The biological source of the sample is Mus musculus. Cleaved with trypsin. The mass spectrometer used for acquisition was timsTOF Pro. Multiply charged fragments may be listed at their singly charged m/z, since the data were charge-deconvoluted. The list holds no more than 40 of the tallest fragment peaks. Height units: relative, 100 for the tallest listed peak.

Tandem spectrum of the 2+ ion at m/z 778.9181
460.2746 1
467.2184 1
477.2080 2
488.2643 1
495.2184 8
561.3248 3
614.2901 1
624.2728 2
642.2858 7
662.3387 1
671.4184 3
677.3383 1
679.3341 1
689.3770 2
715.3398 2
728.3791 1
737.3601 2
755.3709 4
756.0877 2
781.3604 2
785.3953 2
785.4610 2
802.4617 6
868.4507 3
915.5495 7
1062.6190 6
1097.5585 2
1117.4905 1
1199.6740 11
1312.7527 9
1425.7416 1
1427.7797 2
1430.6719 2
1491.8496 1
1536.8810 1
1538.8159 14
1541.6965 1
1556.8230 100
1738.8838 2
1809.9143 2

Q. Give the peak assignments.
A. 460.27 [y4], 561.32 [y5], 689.38 [y6], 802.46 [y7], 915.55 [y8], 1062.62 [y9], 1199.67 [y10], 1312.75 [y11], 1427.78 [y12], 495.22 [b4], 642.29 [b5], 755.37 [b6], 868.45 [b7], 1097.56 [b9], 477.21 [b4-H2O], 624.27 [b5-H2O], 737.36 [b6-H2O], 614.29 [a5], 1556.82 [prec]

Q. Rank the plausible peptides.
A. EDIHFILQTLEAK
Probability: 99%
Other candidates: -

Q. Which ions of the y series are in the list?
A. y4, y5, y6, y7, y8, y9, y10, y11 and y12.

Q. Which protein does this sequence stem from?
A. Ribonuclease P protein subunit p38 (Rpp38, Q80UU2), residues 39 to 51.